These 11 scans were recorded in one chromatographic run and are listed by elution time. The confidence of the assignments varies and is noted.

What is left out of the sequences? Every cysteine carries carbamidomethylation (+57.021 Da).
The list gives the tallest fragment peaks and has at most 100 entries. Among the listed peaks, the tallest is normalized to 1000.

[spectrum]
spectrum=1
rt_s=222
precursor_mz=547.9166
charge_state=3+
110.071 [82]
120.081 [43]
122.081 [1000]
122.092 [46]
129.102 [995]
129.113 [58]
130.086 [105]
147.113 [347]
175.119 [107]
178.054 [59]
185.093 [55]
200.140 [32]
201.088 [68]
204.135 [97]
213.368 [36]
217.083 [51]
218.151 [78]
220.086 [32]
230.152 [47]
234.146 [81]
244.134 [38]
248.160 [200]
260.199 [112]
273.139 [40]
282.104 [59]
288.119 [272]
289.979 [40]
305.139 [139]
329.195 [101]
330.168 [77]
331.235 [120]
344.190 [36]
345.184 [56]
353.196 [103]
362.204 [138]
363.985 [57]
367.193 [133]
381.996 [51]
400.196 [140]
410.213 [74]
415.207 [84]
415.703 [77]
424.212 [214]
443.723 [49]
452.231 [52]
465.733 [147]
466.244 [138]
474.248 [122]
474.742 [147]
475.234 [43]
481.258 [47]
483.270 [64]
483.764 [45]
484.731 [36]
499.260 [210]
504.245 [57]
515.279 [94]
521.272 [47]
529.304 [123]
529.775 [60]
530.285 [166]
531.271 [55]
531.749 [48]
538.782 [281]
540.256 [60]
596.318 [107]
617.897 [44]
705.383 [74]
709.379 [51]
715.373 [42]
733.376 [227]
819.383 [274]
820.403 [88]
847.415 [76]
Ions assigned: -
Match: unassigned

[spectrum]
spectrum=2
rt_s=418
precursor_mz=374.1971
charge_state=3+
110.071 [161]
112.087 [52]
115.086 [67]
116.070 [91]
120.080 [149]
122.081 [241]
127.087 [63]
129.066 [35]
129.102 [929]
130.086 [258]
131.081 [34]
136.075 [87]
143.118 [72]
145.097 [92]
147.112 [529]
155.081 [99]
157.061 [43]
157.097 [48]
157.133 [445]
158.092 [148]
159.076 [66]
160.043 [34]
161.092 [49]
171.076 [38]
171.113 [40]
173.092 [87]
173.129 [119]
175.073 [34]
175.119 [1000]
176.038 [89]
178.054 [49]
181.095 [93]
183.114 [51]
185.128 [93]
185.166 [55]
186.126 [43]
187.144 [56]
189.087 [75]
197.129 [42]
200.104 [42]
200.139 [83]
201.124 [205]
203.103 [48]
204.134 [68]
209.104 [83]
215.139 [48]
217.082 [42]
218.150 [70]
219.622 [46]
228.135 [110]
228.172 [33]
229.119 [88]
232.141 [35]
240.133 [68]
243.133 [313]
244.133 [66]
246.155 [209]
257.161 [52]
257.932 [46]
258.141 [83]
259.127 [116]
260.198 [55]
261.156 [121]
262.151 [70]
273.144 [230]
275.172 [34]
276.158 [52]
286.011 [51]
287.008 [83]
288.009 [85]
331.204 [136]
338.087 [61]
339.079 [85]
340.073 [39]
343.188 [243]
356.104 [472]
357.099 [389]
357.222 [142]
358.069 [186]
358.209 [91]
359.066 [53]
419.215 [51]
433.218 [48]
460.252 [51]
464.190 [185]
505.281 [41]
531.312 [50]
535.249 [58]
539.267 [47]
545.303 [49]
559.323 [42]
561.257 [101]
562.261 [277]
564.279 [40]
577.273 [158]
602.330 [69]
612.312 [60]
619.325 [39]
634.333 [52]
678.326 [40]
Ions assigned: -
Match: none found

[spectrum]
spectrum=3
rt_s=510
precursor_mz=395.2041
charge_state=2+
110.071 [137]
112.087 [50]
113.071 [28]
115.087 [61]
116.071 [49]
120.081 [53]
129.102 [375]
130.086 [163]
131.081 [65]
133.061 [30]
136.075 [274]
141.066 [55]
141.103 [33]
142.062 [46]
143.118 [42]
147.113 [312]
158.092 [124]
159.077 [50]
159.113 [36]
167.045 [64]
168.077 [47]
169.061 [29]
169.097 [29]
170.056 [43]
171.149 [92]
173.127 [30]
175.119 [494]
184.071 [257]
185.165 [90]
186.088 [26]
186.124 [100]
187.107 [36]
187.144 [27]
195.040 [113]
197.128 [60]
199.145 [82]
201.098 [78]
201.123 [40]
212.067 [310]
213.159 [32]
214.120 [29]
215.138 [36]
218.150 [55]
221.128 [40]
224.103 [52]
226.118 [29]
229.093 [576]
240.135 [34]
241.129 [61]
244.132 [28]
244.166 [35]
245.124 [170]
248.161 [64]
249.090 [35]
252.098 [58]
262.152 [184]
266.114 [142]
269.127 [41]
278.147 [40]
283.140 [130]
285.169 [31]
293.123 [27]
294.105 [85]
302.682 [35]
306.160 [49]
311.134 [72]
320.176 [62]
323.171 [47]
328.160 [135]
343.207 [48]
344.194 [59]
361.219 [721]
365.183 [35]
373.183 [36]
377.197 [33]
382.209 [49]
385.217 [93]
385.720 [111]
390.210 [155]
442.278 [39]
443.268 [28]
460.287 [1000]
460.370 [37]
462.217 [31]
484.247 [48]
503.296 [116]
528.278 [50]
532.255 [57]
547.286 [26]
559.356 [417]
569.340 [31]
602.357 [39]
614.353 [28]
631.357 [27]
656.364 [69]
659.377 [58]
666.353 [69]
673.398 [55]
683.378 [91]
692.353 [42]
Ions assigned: -
Match: unknown
Several fragments fit a peptide of similar m/z: NNVVVSR [z=2] - y1 (175.119), b2 (229.093), y2 (262.152), b3 (328.160), y3 (361.219), y4 (460.287), y5 (559.356), y6 (673.398)

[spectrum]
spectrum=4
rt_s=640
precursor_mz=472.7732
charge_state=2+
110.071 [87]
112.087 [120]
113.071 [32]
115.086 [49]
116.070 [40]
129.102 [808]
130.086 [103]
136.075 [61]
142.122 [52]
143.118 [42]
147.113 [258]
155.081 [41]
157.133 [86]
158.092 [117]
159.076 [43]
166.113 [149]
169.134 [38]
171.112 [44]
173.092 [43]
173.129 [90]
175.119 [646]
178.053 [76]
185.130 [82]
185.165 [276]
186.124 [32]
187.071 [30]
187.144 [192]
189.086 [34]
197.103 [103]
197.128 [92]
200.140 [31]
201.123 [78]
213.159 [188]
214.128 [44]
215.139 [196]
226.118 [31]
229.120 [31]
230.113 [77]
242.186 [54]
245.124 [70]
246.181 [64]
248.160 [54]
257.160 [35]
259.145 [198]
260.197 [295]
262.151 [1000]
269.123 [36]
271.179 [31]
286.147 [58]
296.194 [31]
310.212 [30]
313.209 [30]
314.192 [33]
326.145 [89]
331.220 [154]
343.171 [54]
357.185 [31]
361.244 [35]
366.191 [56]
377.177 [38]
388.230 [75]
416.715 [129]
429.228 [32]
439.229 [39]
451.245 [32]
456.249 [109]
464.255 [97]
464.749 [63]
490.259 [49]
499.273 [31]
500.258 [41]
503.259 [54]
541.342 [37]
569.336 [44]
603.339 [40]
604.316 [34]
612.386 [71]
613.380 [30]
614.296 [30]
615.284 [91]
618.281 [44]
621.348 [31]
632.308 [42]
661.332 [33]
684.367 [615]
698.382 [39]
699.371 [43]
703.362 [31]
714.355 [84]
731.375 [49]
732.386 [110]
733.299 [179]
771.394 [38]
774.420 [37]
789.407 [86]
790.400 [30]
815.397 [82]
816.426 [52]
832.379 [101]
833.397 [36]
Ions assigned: -
Match: no confident match

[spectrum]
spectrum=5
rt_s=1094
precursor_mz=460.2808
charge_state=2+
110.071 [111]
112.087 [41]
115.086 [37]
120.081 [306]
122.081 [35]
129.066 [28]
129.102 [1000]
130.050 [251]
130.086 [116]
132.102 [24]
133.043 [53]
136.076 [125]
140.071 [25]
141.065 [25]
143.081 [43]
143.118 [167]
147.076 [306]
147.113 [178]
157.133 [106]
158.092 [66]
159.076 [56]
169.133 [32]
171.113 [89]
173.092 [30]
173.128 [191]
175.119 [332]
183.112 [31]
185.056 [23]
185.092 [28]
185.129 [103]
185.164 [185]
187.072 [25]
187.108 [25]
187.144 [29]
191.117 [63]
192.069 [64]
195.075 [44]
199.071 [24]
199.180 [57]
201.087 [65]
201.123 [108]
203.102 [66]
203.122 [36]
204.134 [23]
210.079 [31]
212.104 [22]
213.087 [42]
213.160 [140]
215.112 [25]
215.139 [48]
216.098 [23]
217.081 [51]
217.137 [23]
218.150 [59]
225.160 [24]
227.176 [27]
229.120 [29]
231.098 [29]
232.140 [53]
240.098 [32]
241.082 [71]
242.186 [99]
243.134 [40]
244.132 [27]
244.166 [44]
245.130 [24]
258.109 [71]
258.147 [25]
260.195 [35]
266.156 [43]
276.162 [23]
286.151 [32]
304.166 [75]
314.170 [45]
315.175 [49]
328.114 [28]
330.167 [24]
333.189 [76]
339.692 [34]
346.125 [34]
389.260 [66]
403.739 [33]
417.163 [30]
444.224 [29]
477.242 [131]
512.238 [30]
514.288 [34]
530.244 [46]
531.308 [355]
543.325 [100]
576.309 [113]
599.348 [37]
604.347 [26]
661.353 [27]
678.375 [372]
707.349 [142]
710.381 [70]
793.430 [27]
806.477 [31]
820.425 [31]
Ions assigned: -
Match: unknown

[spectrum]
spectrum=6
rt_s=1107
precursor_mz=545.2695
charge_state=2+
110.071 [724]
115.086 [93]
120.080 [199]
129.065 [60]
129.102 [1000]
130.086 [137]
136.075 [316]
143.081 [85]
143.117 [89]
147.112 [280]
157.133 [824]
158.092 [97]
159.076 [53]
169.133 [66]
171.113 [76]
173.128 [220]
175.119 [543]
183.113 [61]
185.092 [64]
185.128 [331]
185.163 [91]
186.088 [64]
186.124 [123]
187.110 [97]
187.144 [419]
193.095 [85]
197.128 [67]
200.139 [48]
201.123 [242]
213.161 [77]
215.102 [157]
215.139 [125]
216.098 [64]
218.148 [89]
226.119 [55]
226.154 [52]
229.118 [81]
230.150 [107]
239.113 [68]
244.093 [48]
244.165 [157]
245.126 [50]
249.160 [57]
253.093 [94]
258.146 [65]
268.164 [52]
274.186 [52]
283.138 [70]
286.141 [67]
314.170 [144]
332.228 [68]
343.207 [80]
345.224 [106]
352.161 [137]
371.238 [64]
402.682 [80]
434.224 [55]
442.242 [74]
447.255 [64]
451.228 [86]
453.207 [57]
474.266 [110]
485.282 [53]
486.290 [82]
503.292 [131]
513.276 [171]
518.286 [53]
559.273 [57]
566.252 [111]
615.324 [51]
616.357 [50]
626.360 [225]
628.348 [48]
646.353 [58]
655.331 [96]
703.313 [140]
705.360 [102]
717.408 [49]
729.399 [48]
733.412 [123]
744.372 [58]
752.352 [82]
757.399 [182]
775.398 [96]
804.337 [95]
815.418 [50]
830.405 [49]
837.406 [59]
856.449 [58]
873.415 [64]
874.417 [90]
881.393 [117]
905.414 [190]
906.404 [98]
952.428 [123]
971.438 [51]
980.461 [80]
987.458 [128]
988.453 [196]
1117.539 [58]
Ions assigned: y1 +R (175.119), y3 +FE (451.228), y4 +D (566.252), y5 +H (703.313), y5^2 (352.161), y6^2 +T (402.682), y7 +T (905.414), y7^2 (453.207), b2 +AL (185.128), y1-NH3 (158.092), b3-H2O (268.164), a2 (157.133), Imm-H (110.071), Imm-F (120.080)
Match: ALTTHDFER (confidence 0.90)
Formula: C47H72N14O16
Theoretical neutral mass: 1088.5251 Da
Mass error: -0.6 ppm
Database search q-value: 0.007
Stretches of unproven order: A1-L2, F7-E8

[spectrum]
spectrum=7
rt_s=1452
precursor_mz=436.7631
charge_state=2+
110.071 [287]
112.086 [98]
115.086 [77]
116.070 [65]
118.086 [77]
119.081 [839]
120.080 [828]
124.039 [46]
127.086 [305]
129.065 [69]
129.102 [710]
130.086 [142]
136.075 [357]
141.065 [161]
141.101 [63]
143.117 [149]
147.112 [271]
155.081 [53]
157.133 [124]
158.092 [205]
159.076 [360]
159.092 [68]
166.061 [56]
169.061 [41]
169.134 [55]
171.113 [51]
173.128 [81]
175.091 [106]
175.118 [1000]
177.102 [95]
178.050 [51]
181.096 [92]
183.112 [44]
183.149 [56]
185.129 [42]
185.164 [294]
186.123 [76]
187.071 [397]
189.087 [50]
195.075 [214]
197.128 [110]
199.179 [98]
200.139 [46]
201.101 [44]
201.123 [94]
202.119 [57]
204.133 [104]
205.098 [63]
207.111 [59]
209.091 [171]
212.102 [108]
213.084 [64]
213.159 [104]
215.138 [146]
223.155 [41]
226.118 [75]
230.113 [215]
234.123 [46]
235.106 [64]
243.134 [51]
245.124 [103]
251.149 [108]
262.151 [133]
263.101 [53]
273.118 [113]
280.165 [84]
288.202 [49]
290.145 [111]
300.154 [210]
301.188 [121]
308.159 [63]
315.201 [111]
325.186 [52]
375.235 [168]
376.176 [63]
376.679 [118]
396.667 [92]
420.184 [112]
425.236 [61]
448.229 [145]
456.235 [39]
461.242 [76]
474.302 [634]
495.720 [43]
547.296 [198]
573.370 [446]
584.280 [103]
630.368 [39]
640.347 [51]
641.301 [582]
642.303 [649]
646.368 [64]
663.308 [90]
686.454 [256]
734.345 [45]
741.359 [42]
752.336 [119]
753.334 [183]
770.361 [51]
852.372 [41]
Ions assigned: y1 +R (175.118), y2 +S (262.151), y3 +I (375.235), y4 +V (474.302), y5 +V (573.370), y6 +L (686.454), b2 +GE (187.071), b3 +L (300.154), y1-NH3 (158.092), y2-NH3 (245.124), b2-H2O (169.061), a2 (159.076), Imm-R-NH3 (112.086)
Match: GELVVISR (confidence 0.95)
Formula: C38H69N11O12
Theoretical neutral mass: 871.5127 Da
Mass error: -1.2 ppm
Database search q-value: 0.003
Stretches of unproven order: G1-E2

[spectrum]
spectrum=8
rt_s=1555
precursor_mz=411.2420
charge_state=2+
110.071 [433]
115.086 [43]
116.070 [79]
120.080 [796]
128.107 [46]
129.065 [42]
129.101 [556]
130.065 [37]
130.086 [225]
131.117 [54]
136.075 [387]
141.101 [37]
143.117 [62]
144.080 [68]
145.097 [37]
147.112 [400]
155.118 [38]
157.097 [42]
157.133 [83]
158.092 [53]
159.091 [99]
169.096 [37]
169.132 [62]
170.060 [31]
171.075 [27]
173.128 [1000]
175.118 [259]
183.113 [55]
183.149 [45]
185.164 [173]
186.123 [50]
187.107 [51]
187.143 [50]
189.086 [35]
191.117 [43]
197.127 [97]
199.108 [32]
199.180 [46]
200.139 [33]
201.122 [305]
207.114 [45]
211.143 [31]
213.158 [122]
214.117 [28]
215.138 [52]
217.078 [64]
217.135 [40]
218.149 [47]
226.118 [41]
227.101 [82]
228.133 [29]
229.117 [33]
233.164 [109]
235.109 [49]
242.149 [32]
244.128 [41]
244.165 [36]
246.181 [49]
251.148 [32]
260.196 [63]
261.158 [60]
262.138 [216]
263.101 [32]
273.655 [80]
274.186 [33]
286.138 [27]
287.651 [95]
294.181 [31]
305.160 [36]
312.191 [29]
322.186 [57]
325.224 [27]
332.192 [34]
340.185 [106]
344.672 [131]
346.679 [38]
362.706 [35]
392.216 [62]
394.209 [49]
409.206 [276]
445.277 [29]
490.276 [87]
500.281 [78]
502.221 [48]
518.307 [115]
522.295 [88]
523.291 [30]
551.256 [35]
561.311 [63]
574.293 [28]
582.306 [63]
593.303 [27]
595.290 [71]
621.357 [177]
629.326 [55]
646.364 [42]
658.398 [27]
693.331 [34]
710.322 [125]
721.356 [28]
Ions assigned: -
Match: unassigned

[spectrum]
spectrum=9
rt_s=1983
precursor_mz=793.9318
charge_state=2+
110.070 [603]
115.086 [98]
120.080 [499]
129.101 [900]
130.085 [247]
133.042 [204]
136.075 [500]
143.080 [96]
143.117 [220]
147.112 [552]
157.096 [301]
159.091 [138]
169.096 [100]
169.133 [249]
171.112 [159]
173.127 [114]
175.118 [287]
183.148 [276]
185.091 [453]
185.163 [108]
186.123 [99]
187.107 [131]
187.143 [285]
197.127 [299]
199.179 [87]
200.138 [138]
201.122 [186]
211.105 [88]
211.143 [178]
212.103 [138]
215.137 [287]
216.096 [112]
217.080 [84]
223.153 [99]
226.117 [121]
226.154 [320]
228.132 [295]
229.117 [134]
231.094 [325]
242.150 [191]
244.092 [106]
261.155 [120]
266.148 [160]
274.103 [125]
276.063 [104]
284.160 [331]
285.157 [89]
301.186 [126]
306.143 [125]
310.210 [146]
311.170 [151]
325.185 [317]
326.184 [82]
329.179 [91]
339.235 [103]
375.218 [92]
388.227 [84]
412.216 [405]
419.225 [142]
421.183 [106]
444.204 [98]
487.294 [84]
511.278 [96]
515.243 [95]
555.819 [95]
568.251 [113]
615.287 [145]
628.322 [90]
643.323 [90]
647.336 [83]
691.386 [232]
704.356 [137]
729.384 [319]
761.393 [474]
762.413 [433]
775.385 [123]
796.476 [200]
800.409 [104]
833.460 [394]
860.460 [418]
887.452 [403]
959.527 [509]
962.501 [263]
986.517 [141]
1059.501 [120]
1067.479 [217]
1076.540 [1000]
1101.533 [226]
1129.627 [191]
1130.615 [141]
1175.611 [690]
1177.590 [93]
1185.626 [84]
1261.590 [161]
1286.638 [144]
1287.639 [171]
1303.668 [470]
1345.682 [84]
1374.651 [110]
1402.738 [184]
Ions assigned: -
Match: unknown
Several fragments fit a peptide of similar m/z: SPVQVNEAAGFVVNR [z=2] - y1 (175.118), b2 (185.091), b3 (284.160), y3 (388.227), b4 (412.216), y6 (691.386), y8 (833.460), y9 (962.501), y11 (1175.611), y12 (1303.668), y13 (1402.738)

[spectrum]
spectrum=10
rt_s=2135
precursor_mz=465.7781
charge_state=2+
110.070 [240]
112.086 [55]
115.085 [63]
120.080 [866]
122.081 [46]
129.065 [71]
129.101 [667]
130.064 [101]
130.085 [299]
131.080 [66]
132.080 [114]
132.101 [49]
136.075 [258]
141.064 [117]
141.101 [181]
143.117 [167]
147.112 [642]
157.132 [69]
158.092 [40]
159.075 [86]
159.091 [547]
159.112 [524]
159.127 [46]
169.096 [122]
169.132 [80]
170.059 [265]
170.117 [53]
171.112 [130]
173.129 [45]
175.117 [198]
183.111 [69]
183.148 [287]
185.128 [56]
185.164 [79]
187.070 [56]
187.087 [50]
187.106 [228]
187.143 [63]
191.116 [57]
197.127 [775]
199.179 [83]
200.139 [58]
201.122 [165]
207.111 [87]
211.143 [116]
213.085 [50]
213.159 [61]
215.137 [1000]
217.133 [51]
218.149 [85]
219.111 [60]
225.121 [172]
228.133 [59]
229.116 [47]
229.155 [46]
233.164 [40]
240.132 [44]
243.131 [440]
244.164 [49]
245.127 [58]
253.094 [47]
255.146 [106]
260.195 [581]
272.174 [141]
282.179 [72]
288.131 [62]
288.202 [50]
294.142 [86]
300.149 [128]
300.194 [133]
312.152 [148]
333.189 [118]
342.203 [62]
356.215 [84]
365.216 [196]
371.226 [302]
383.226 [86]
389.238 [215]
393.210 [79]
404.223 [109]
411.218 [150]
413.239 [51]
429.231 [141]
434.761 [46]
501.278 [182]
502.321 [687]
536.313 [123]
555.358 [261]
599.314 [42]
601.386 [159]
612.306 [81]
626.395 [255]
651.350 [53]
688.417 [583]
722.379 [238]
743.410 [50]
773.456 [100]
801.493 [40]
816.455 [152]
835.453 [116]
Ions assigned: y1 +K (147.112), y2 +L (260.195), y3 +E (389.238), y4 +L (502.321), y5 +V (601.386), y6 +S (688.417), y7 +L (801.493), b2 +EL (243.131), b4 +SV (429.231), y1-H2O (129.101), y1-NH3 (130.085), y3-H2O (371.226), b2-H2O (225.121), b3-H2O (312.152), b4-H2O (411.218), a2 (215.137), int(LEL) (356.215)
Match: ELSVLELK (confidence 0.99)
Formula: C42H75N9O14
Theoretical neutral mass: 929.5433 Da
Mass error: -1.8 ppm
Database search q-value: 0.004
Stretches of unproven order: none

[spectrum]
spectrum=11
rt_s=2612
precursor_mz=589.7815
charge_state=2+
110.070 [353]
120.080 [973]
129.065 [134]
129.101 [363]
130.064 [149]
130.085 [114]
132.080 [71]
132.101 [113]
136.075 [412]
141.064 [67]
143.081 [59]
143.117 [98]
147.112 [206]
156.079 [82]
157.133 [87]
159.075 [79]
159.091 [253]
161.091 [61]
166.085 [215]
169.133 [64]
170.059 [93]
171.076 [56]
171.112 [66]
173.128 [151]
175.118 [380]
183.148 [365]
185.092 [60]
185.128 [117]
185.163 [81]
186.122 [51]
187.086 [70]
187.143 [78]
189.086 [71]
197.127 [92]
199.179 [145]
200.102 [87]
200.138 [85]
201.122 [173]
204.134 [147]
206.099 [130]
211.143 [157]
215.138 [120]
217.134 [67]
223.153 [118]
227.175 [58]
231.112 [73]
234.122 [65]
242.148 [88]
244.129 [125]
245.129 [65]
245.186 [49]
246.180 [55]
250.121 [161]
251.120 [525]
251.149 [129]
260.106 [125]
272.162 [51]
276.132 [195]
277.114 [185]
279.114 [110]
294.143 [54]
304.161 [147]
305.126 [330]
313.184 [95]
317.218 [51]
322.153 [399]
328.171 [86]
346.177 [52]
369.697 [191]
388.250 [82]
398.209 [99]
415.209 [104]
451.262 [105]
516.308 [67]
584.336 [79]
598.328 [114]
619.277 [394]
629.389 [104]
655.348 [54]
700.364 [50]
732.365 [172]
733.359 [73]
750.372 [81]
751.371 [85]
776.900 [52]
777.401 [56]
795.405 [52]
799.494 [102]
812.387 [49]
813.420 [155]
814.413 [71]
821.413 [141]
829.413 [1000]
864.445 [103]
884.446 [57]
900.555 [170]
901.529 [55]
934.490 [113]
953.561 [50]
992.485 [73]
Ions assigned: y1 +R (175.118), y2 +E (304.161), y4 +WE (619.277), y5 +I (732.365), y6 +P (829.413), y6^2 (415.209), y7 +Y (992.485), y6-NH3 (812.387), a2 (322.153), Imm-Y (136.075), Imm-W (159.091)
Match: WYPIWEER (confidence 0.90)
Formula: C58H75N13O14
Theoretical neutral mass: 1177.5556 Da
Mass error: -6.1 ppm
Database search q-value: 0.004
Stretches of unproven order: W5-E6
Further peaks fit a co-eluting peptide: MFTGIIQAIGK [z=2] - y1 (147.112), y2 (204.134), b2 (279.114), y3 (317.218), y4 (388.250), y5 (516.308), y8 (799.494)

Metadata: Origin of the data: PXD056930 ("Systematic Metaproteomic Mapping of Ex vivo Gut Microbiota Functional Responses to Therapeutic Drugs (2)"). Protease for the digest: trypsin. The instrument was Orbitrap Exploris 480, and the fragmentation method was HCD.